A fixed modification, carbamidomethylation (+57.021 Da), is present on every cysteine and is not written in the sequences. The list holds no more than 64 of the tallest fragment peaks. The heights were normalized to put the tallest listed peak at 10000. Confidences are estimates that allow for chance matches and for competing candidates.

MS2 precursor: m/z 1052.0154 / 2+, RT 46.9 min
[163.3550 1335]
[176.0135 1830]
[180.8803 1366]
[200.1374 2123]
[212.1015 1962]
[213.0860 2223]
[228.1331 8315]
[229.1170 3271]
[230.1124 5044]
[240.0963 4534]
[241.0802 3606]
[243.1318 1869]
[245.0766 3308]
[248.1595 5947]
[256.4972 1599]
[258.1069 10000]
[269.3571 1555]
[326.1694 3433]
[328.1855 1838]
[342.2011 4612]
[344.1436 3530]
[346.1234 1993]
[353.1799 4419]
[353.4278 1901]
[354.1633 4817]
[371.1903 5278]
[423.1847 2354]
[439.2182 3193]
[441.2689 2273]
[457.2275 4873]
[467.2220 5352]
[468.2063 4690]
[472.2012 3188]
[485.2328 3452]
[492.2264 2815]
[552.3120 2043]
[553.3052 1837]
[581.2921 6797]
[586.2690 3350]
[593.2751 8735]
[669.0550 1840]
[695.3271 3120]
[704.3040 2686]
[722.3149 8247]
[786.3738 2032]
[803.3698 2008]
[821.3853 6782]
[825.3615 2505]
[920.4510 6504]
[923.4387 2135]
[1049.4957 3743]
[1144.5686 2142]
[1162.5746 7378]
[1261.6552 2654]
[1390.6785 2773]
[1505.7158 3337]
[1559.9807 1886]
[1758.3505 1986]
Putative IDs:
1) QEINIDEVLEVVETDETK: 99%
Error: -5.0 ppm
Bonds covered: 14 of 17
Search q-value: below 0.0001
Taxon: Flavobacterium johnsoniae
Precursor neutral mass: 2102.016 Da
Fragment assignments:
* 200.1374 = IN-CO internal
* 228.1331 = IN internal
* 229.1170 = ID internal
* 230.1124 = a2
* 240.0963 = b2-H2O
* 241.0802 = b2-NH3
* 243.1318 = EI internal
* 245.0766 = DE internal
* 248.1595 = y2
* 258.1069 = b2
* 328.1855 = EVV internal
* 342.2011 = EVL internal
* 344.1436 = DEV internal
* 346.1234 = ETD internal
* 353.1799 = b3-H2O
* 354.1633 = b3-NH3
* 371.1903 = b3
* 441.2689 = VLEV internal
* 457.2275 = IDEV internal
* 467.2220 = b4-H2O
* 468.2063 = b4-NH3
* 472.2012 = NIDE internal
* 485.2328 = b4
* 492.2264 = y4
* 581.2921 = b5-NH3
* 593.2751 = y5
* 695.3271 = b6-H2O
* 704.3040 = y6-H2O
* 722.3149 = y6
* 803.3698 = y7-H2O
* 821.3853 = y7
* 825.3615 = b7-NH3
* 920.4510 = y8
* 923.4387 = b8-H2O
* 1049.4957 = y9
* 1144.5686 = y10-H2O
* 1162.5746 = y10
* 1261.6552 = y11
* 1390.6785 = y12
* 1505.7158 = y13

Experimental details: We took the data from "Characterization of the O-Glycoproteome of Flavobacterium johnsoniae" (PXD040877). The specimen is from Flavobacterium johnsoniae UW101. The sample: strain: UW101; material: soluble fraction; extract: SDS-PAGE gel bands, trypsin digest. The protease used was trypsin. These spectra were measured on Orbitrap Fusion Lumos.